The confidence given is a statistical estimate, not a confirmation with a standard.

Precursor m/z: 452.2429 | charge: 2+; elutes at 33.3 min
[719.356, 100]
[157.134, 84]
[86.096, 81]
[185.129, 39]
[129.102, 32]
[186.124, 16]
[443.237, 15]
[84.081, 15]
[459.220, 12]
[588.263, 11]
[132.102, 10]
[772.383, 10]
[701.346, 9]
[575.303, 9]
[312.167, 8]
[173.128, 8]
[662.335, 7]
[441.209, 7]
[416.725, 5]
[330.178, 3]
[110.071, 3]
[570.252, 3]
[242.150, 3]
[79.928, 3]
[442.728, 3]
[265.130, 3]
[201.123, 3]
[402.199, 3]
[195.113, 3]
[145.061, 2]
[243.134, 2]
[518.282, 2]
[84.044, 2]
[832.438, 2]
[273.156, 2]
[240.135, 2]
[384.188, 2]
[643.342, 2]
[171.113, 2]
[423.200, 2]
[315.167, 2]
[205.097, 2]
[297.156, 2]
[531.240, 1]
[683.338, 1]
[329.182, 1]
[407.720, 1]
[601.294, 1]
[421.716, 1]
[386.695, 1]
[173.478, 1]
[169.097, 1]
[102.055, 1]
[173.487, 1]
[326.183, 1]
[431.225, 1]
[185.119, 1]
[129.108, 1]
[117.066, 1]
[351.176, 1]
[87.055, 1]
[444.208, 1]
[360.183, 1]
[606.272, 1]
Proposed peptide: ALGSGKEEL
Estimated probability: 0.99
Modified residues: none; Molecular formula: C38H66N10O15; Monoisotopic mass: 902.4709 Da; Precursor mass error: +0.4 ppm; Explained intensity: 78%; Cleavages seen: 7 of 8; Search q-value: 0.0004; Observed mass: 902.471 Da; Residues whose order the peaks leave open: K6-E7
Fragment matches: 132.10 y1; 518.28 y4; 575.30 y5; 662.34 y6; 719.36 y7; 360.18 y7++; 832.44 y8; 416.73 y8++; 185.13 b2; 242.15 b3; 329.18 b4; 643.34 b7; 772.38 b8; 386.70 b8++; 243.13 y2-H2O; 701.35 y7-H2O; 351.18 y7-H2O++; 407.72 y8-H2O++; 157.13 a2; 443.24 precursor-H2O++; 117.07 internal-GS-CO; 145.06 internal-GS; 171.11 internal-LG; 186.12 internal-GK; 273.16 internal-SGK; 297.16 internal-GKE-H2O; 315.17 internal-GKE; 330.18 internal-GSGK; 402.20 internal-SGKE; 444.21 internal-GKEE; 84.04 imm. E-H2O; 84.08 imm. K-NH3; 86.10 imm. L/I; 102.06 imm. E

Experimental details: The sample material stems from Homo sapiens. Conditions of this sample: run type: fraction series; strain: SK-N-MC expressing HLA-A*02:01; material: cells; health: Ewing sarcoma; treatment: interferon gamma; dose: 100 IU/mL; time: 24 h; extract: HLA class I peptides (bb7.2 immunoprecipitation); fraction: 3. Take into account that no protease digestion was applied to these peptides. The instrument was Orbitrap Fusion, and the fragmentation method was HCD.